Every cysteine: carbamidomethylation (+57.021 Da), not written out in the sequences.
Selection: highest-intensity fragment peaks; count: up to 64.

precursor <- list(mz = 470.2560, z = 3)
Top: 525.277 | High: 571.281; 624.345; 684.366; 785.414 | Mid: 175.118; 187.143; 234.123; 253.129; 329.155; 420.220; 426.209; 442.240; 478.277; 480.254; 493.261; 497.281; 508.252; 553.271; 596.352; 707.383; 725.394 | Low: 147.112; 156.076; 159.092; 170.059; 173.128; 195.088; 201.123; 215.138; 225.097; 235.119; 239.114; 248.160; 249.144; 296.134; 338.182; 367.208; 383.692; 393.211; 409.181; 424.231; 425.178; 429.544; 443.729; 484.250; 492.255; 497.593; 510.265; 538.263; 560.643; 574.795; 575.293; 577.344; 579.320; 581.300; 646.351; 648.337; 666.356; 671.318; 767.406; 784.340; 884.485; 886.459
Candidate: [Carbamyl]-REPVVTLEGHTK - 99%
Mods: carbamylation on the N-terminus | Elemental formula: C60H101N19O20 | Precursor error: -0.6 ppm | Backbone bonds with an ion: 9 of 11 | Taxon: Homo sapiens
Marked peaks: y1 (147.112), y2 (248.160), y4 (442.240), y5 (571.281), y6 (684.366), y7 (785.414), y7++ (393.211), y8 (884.485), b2 (329.155), b3 (426.209), b4 (525.277), b5 (624.345), b6 (725.394), b10++ (581.300), y3-H2O (367.208), y4-H2O (424.231), y5-H2O (553.271), y6-H2O (666.356), y7-H2O (767.406), b2-H2O++ (156.076), b3-NH3 (409.181), b4-NH3 (508.252), b6-H2O (707.383), a4 (497.281), a5 (596.352), int VT-CO (173.128), int TL-CO (187.143), int GH (195.088), int VT (201.123), int TL (215.138), int HT (239.114), int GHT (296.134), int EGHT (425.178)

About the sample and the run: Sample species: Homo sapiens. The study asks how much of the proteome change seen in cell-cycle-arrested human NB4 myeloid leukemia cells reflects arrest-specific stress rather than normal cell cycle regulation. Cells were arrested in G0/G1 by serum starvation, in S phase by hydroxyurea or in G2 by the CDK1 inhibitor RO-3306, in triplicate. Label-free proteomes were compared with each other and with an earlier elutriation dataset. Conditions of this sample: strain: NB4; material: cells; medium: RPMI-1640; method: label-free nanoLC-MS/MS, Q Exactive, Top10 HCD. Peptides were fragmented with HCD.